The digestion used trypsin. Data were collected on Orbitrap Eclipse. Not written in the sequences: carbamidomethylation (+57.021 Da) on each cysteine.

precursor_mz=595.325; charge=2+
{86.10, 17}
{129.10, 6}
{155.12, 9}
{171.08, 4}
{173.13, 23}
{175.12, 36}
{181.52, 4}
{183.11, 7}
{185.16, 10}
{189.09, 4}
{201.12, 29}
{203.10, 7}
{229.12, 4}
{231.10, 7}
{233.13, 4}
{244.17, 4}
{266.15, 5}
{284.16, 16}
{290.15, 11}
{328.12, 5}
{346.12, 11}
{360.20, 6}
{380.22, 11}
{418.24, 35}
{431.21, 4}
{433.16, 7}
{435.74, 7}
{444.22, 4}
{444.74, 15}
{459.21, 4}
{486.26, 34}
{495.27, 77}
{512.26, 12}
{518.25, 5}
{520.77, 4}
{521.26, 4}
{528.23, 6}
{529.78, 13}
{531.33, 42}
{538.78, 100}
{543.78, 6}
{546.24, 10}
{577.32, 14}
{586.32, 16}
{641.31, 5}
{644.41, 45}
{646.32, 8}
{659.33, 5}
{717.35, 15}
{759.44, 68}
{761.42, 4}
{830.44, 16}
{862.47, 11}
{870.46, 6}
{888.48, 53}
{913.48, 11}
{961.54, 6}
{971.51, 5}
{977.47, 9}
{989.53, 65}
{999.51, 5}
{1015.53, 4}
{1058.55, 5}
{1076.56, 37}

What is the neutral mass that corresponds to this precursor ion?
The value is 1188.635 Da, the product of (m/z − 1.00728) and 2.

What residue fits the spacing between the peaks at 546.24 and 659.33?
The observed gap, 113.09, agrees with the residue mass of leucine or isoleucine (L/I), 113.08.

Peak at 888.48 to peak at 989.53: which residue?
Delta = 101.05; match: threonine (T) (residue mass 101.05).

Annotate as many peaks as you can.
175.12 = y1; 290.15 = y2; 418.24 = y3; 531.33 = y4; 644.41 = y5; 759.44 = y6; 380.22 = y6 2+; 888.48 = y7; 444.74 = y7 2+; 989.53 = y8; 495.27 = y8 2+; 1076.56 = y9; 538.78 = y9 2+; 201.12 = b2; 431.21 = b4; 546.24 = b5; 659.33 = b6; 1015.53 = b9; 870.46 = y7-H2O; 435.74 = y7-H2O 2+; 971.51 = y8-H2O; 486.26 = y8-H2O 2+; 1058.55 = y9-H2O; 529.78 = y9-H2O 2+; 183.11 = b2-H2O; 284.16 = b3-H2O; 528.23 = b5-H2O; 641.31 = b6-H2O; 173.13 = a2; 586.32 = prec-H2O 2+; 171.08 = internal-ST-H2O; 189.09 = internal-ST; 203.10 = internal-TE-CO; 229.12 = internal-DL; 231.10 = internal-TE; 328.12 = internal-TED-H2O; 346.12 = internal-TED; 433.16 = internal-STED; 459.21 = internal-TEDL; 86.10 = imm. L/I

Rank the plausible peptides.
#1 LSTEDLIKDR (confident)

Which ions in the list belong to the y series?
y1, y2, y3, y4, y5, y6, y7, y8 and y9.

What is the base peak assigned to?
m/z 538.78 is identified as y9 2+, representing the last 9 residues (STEDLIKDR), charge 2+.

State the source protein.
Acetyl-coenzyme A carboxylase carboxyl transferase subunit alpha, chloroplastic (ACCA, Q41008, Pisum sativum), residues 384 to 393; it is shared, with other genes numbering 1.

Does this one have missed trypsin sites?
1 in total, after K8.